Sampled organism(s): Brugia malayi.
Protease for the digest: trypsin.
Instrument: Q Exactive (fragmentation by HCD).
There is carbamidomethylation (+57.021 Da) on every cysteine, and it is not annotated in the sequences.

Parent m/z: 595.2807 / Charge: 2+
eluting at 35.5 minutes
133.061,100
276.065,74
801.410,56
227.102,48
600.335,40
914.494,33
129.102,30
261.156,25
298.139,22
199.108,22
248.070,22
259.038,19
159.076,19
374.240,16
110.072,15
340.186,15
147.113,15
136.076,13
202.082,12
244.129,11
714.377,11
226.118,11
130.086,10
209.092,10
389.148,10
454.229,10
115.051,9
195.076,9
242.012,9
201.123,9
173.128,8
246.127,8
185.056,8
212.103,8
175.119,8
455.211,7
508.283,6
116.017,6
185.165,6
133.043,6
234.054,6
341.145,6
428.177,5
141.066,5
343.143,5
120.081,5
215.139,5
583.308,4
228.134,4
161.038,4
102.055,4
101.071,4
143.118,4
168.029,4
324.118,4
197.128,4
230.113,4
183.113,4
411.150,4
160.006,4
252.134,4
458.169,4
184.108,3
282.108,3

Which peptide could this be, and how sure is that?
DCISNPELNK
Probability correct: 99%
Other possibilities: -

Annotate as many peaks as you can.
b2 = 276.065, y7 = 801.410, y5 = 600.335, y8 = 914.494, y1-18 = 129.102, y2 = 261.156, a2 = 248.070, y3 = 374.240, internal PEL = 340.186, y1 = 147.113, y2-17 = 244.129, y6 = 714.377, y1-17 = 130.086, b3 = 389.148, internal NPEL = 454.229, imm. C(cam) = 133.043, internal NPE = 341.145, internal SNPE = 428.177, y5-17 = 583.308, imm. E = 102.055, b4-18 = 458.169

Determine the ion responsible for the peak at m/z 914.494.
That's y8 at m/z 914.494, in other words the last 8 residues (ISNPELNK), charge 1+.

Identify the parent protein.
Carboxypeptidase (bma-ctsa-1.1, A0A0J9XPA0), residues 279 to 288.